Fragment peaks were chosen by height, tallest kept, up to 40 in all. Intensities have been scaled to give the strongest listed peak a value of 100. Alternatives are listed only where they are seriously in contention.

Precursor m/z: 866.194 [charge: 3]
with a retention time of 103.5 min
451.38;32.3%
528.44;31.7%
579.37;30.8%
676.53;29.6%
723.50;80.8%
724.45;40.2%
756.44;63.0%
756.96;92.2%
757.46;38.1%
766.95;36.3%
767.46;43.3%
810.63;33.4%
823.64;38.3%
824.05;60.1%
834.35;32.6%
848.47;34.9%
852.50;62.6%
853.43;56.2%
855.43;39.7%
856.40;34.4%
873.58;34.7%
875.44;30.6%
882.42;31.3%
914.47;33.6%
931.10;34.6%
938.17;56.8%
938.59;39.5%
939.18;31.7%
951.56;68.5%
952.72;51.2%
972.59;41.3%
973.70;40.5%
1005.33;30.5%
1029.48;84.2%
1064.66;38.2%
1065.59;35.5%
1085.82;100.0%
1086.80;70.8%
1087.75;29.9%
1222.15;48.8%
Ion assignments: y1 +K[TMTpro] = 451.38; y2 +Q = 579.37; y4 +GS = 723.50; y5 +E = 852.50; y6 +V = 951.56; y7 +L = 1064.66; y11²⁺ = 756.44; b7 = 972.59; b8 +I = 1085.82; b12²⁺ = 767.46; b13²⁺ +L = 823.64; y4 M+1 = 724.45; y6 M+1 = 952.72; b8 M+1 = 1086.80
Likeliest peptide: [TMTpro]-LLLASLGIPVNHLVEGSQK[TMTpro]
Est. probability: 0.90
Next best: none close
Formula: C106[13C]14H204N26[15N]4O32
Calculated mass: 2595.5609 Da
Cleavages seen: 8 of 18
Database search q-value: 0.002
Source protein: Secretoglobin family 3A member 1 (SCGB3A1, F6YJG8)
Location: 60-78
Protein's organism: Macaca mulatta
Observed mass: 2595.560 Da
Order taken from the database: L1-G7, P9-H12, G16-S17

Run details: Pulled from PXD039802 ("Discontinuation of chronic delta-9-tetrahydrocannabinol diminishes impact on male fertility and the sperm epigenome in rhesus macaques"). Organism: Macaca mulatta. Recorded for this sample: run type: fraction series; material: seminal fluid; mixed conditions: pre-THC, moderate THC, heavy THC and post-discontinuation samples plus pooled reference. Digest: trypsin. Measured on Orbitrap Fusion. MS2 resolution: low (0.5 m/z tolerance).